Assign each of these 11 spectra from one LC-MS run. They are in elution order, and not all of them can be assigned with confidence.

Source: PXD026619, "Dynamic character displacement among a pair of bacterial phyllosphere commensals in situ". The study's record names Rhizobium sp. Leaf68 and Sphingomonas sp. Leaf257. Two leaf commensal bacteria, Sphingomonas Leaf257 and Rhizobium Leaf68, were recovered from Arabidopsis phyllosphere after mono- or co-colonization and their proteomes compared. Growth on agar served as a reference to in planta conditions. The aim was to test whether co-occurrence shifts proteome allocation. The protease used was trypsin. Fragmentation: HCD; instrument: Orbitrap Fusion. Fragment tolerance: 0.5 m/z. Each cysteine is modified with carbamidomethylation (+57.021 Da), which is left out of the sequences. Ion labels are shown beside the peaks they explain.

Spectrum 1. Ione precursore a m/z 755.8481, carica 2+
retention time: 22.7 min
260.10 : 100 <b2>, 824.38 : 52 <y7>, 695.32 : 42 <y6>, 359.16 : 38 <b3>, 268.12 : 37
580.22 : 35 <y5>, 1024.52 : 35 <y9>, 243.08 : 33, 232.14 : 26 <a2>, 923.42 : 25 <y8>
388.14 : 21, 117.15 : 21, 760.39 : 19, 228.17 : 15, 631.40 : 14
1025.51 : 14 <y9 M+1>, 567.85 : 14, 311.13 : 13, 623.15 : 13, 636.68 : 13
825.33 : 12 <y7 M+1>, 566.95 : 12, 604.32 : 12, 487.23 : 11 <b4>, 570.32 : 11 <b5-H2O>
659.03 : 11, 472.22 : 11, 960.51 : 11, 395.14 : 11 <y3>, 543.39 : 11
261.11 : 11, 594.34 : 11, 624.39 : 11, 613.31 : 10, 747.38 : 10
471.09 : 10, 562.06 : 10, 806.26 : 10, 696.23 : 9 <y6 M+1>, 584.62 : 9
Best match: VCVQTVEN[Deamidated]GQM[Oxidation]TK (near certain)
PTMs: deamidation on N8 and oxidation on M11; Formula: C60H103N17O24S2; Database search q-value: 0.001; Measured neutral mass: 1509.682 Da

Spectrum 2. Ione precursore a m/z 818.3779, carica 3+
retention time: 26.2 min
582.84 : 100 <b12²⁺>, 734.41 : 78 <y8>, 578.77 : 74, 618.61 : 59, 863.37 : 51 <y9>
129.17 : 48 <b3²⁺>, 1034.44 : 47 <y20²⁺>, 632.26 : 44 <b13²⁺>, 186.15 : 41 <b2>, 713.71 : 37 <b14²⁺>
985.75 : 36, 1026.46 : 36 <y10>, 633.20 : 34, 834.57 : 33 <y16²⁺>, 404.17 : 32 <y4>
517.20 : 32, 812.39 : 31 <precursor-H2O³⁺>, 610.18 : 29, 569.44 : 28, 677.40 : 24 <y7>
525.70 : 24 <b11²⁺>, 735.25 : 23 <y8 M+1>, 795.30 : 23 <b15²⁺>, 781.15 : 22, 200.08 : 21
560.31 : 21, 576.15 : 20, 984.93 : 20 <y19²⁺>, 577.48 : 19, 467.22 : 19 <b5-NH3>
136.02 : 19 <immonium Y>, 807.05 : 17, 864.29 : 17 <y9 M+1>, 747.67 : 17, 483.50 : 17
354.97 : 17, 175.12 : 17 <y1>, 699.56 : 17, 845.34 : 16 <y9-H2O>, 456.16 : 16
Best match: GKAQVGEDAHGNVYYEGGTDTAGR selected as M+1 (near certain)
PTMs: none; Formula: C102H154N32O39; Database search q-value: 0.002; Protein: NADH:ubiquinone oxidoreductase subunit NDUFA12 (N4G62_11695, A0ABU5LRX1); Protein positions: 24-47; Measured neutral mass: 2452.112 Da (M+1 peak)

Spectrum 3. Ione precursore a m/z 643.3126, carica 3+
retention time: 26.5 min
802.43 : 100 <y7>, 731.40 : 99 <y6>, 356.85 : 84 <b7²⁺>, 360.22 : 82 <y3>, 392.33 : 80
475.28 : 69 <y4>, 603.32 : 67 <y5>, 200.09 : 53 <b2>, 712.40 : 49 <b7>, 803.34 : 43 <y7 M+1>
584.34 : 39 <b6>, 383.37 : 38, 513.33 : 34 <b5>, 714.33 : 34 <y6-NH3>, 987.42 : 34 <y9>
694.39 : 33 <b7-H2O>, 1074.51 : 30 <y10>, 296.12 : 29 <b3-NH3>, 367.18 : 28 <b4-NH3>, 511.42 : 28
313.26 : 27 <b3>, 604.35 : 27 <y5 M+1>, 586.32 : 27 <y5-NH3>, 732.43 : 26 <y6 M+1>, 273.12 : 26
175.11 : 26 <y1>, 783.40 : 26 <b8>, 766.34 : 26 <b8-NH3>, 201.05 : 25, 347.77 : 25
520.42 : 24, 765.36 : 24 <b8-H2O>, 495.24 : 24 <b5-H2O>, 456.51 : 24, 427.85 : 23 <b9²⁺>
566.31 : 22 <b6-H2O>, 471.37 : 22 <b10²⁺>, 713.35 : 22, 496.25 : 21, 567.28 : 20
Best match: QALAEAQAASGQAQQN[Deamidated]GQR (near certain)
PTMs: deamidation on N16; Formula: C76H126N28O31; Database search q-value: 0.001; Protein: Lipoprotein (N4G62_18015, A0ABU5LVH3); Protein positions: 57-75; Measured neutral mass: 1926.916 Da

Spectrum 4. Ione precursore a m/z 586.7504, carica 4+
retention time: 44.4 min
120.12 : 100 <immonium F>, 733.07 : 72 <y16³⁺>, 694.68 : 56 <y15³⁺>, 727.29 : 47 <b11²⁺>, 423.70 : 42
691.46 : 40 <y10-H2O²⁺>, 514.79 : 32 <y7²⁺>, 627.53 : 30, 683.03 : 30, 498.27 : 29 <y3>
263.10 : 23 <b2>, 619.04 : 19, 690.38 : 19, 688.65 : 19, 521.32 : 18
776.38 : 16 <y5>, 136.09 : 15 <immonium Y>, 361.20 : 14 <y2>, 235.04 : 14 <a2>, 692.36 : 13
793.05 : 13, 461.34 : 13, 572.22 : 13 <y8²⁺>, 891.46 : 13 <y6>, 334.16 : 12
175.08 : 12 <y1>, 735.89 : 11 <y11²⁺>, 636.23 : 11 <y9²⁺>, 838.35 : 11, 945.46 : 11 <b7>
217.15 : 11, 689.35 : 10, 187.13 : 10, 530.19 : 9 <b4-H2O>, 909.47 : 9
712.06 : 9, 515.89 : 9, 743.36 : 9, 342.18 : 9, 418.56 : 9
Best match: FDERYYAQQDHDYN[Deamidated]HWR (very likely)
PTMs: deamidation on N14; Formula: C105H134N30O33; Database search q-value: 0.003; Protein: DUF2171 domain-containing protein (N4G62_07690, A0ABU5LPN5); Protein positions: 222-238; Measured neutral mass: 2342.972 Da

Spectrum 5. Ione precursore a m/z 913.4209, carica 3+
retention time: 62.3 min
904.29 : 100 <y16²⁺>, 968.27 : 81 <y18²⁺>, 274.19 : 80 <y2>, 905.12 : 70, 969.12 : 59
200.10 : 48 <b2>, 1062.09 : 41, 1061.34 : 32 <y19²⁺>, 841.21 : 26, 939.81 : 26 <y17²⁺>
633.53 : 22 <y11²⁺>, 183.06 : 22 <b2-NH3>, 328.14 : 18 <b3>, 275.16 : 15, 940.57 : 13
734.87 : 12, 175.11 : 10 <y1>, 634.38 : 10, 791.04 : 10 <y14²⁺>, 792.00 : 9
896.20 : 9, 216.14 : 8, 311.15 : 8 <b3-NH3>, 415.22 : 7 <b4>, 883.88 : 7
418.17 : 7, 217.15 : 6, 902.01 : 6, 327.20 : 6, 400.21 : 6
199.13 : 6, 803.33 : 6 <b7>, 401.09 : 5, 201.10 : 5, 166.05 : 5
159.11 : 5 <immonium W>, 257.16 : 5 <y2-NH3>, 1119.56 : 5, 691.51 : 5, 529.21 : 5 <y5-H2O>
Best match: AQQSSDWGAPELSDAQREYAASDVR selected as M+1 (likely); or AQQSSDWGAPELSDAQ[Deamidated]REYAASDVR (long shot)
Protein: Ribonuclease D (N4G62_16630, A0ABU5LUQ8); Protein positions: 133-157; Measured neutral mass: 2737.241 Da (M+1 peak)

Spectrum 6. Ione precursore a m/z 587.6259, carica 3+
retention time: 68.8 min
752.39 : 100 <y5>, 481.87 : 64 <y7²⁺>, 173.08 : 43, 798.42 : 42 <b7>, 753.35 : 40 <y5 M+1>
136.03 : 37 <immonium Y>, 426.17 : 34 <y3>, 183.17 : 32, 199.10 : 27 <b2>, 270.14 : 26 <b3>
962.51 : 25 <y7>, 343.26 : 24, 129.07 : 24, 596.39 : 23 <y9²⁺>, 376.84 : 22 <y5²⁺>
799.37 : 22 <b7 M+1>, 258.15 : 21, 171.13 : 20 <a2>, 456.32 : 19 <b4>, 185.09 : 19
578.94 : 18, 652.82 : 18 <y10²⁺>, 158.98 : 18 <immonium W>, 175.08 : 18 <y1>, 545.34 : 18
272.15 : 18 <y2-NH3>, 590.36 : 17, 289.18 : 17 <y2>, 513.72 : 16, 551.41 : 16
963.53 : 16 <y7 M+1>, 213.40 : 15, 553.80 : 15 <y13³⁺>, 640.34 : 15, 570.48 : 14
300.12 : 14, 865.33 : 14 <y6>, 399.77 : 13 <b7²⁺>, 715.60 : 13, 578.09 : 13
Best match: TPAWLNDPIYYHNR selected as M+1 (near certain)
PTMs: none; Formula: C82H114N22O22; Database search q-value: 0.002; Measured neutral mass: 1759.856 Da (M+1 peak)

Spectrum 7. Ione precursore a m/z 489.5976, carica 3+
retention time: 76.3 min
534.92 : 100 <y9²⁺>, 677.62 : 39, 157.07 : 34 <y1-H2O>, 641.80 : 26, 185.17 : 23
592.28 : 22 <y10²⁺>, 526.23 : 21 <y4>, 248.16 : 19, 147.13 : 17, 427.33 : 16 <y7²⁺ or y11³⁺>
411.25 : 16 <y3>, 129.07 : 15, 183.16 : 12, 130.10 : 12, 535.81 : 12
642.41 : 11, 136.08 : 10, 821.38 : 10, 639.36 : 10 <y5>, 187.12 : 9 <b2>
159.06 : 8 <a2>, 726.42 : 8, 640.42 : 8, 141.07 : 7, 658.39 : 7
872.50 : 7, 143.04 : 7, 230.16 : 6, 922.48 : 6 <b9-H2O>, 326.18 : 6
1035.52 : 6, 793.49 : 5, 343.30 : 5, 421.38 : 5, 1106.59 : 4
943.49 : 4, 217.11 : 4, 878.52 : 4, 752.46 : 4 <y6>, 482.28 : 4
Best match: ADPLTDTLLDHVR selected as M+1 (very likely); or KLQELESLDYTK (long shot)
PTMs: none; Formula: C63H104N18O22; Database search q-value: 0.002; Measured neutral mass: 1465.771 Da (M+1 peak)

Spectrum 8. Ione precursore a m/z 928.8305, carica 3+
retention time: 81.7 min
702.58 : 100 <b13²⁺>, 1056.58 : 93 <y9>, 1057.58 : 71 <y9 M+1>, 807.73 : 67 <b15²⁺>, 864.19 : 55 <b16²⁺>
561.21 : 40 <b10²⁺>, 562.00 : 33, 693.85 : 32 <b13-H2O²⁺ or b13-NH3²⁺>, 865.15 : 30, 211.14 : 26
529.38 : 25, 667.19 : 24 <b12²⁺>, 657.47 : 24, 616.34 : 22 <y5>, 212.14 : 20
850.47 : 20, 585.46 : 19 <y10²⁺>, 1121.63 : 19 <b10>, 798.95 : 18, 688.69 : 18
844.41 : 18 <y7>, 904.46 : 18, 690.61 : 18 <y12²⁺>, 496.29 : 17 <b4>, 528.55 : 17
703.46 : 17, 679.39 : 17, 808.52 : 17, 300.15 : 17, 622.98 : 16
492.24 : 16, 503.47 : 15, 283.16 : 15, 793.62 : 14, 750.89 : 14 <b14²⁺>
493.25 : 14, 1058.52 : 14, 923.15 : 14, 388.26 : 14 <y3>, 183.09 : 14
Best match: RPELKPTPSDPNAPLLPDLDIDVNR selected as M+2 (very likely)
PTMs: none; Formula: C122H200N34O40; Protein: DUF490 domain-containing protein (HKX05_04040, A0A7Y7URV1); Protein positions: 134-158; Measured neutral mass: 2783.470 Da (M+2 peak)

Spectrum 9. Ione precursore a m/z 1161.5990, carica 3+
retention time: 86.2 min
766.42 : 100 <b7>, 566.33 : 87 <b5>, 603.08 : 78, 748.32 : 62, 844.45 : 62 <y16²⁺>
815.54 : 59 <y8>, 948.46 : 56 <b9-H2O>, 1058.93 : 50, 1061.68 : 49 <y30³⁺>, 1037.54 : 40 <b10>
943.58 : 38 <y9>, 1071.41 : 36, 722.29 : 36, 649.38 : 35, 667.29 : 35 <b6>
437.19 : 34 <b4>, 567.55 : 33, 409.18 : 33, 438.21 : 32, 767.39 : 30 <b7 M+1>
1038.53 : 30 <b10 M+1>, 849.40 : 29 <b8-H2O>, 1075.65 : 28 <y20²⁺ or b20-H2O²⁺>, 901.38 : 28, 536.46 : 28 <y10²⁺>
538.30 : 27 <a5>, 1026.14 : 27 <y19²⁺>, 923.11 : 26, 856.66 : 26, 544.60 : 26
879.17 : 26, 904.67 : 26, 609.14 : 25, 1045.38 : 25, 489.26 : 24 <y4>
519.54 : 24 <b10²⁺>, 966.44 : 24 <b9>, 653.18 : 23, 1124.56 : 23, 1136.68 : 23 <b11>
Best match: IGEHETVTVAVPVVFTDEDESGVKQGGVLNVTR selected as M+1 (very likely)
PTMs: none; Formula: C151H245N41O53; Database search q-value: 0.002; Protein: Large ribosomal subunit protein bL25 (rplY, A0ABU5LTZ3); Protein positions: 93-125; Measured neutral mass: 3481.775 Da (M+1 peak)

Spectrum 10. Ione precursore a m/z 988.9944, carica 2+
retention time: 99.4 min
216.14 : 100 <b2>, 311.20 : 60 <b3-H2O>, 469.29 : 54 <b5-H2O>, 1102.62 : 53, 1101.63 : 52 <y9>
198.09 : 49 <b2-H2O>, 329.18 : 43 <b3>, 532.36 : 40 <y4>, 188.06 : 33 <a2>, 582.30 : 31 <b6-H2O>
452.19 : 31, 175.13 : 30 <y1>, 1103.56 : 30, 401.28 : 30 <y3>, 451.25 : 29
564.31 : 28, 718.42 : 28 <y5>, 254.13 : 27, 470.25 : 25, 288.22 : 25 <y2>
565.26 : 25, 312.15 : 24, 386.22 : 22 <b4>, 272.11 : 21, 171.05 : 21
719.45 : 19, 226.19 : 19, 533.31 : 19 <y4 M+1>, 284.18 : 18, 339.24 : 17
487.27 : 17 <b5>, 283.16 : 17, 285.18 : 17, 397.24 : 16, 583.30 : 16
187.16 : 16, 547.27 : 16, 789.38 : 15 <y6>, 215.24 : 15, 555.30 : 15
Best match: NTIGTICDPNTAWMLLR selected as M+1 (near certain)
PTMs: only the fixed ones; Formula: C85H138N24O26S2; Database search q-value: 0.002; Measured neutral mass: 1975.974 Da (M+1 peak)

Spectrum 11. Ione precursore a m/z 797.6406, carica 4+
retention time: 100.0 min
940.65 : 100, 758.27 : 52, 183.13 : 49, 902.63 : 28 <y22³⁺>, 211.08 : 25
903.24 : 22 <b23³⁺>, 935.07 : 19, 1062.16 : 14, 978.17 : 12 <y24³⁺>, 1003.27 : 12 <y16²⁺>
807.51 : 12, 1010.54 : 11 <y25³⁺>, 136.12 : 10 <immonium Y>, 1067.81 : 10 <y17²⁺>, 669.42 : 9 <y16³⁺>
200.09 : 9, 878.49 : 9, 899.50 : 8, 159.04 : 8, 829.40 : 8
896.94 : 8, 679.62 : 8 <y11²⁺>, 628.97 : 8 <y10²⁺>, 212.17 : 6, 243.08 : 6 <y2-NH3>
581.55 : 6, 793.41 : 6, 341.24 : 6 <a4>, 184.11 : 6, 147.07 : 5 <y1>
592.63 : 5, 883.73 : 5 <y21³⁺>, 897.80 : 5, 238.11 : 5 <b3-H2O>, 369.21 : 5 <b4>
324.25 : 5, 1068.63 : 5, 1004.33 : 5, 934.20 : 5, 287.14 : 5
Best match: GTPILGNDVWEHAYYLTYMNDRPGYLK selected as M+1 (very likely)
PTMs: none; Formula: C147H212N36O42S; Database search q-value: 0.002; Measured neutral mass: 3186.533 Da (M+1 peak)